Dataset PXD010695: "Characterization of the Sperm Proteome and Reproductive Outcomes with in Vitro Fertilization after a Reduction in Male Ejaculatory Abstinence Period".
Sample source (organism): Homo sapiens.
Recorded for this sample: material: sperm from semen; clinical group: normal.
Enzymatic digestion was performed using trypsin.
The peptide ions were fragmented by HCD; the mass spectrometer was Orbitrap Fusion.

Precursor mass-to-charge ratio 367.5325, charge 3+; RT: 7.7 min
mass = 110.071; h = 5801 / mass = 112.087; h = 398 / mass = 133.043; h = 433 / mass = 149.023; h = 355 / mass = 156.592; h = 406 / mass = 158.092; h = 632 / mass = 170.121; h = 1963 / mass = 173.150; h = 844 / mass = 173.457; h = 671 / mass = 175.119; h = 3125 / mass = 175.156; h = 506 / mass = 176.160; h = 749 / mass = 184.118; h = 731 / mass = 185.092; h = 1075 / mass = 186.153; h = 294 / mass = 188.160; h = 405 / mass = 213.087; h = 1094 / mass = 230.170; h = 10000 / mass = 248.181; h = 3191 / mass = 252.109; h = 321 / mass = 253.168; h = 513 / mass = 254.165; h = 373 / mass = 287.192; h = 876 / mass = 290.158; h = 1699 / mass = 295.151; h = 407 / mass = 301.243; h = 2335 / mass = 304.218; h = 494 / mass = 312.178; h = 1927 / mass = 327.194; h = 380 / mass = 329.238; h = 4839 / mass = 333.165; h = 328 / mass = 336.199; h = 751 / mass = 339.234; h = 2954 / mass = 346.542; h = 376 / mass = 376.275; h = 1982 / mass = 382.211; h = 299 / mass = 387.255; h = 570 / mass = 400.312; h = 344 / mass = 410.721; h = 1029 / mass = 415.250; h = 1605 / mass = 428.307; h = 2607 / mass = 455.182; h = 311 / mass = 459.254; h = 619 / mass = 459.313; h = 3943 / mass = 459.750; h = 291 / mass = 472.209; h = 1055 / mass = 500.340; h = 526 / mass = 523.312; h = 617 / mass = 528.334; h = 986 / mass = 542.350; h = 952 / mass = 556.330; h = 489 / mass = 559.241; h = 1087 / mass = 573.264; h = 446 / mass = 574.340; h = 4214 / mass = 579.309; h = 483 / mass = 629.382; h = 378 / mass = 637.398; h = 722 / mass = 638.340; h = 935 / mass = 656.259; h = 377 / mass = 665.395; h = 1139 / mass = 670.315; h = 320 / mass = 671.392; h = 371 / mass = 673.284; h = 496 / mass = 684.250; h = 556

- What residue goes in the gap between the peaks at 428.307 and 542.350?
  Delta = 114.043; match: asparagine (N) (residue mass 114.043).

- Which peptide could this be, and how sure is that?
  - [+229.1629]-VVNSC[+57.0215]HR 99%

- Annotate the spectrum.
  imm. H	110.071
imm. R-NH3	112.087
imm. C(cam)	133.043
y2(2+)	156.592
y1-NH3	158.092
y1	175.119
intact tag	230.170
y2-NH3	295.151
a1	301.243
y2	312.178
b1	329.238
a2	400.312
b2	428.307
y3-NH3	455.182
y3	472.209
b3	542.350
y4	559.241
b4	629.382
y5-NH3	656.259
y5	673.284

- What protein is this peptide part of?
  T-complex protein 1 subunit epsilon (CCT5, P48643), residues 177 to 183.